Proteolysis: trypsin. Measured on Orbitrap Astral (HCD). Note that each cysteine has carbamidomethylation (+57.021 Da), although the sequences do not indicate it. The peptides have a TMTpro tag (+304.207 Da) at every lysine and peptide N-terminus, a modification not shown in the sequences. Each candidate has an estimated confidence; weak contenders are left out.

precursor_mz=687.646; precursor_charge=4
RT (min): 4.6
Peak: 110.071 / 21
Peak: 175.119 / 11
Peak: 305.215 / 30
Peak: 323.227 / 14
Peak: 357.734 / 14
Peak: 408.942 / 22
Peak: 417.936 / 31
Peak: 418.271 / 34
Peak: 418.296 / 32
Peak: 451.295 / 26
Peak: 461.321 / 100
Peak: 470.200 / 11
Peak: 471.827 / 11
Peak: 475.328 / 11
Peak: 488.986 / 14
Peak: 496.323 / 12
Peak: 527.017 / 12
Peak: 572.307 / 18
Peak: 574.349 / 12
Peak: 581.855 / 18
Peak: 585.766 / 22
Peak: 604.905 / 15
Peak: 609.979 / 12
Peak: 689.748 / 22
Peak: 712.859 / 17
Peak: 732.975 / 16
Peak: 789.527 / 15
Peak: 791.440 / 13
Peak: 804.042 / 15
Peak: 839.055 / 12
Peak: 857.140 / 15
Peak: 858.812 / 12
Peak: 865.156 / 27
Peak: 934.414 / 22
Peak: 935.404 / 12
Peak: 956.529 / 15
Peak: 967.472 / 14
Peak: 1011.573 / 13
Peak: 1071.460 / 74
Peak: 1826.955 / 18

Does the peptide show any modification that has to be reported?
No reportable modification.

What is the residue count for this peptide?
Its length is 19 residues.

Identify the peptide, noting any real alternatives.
{"ALKPPHVILVHGEQNEMAR": "near certain, 99%"}

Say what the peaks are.
110.07 immonium H | 175.12 y1 | 305.22 whole tag | 418.27 b6^3 | 451.30 b7^3 | 461.32 b3^2 | 488.99 b8^3 | 585.77 y10^2 | 732.98 b8^2 | 789.53 b9^2 | 791.44 y18^3 | 839.06 b10^2 | 934.41 y8 | 1071.46 y9 | 1826.96 y16

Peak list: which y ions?
y1, y8, y9, y10, y16 and y18.

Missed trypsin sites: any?
No missed cleavages.

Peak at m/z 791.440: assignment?
The peak at m/z 791.440 belongs to y18^3, i.e. the last 18 residues (LKPPHVILVHGEQNEMAR), charge 3+.

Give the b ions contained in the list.
b3, b6, b7, b8, b9 and b10.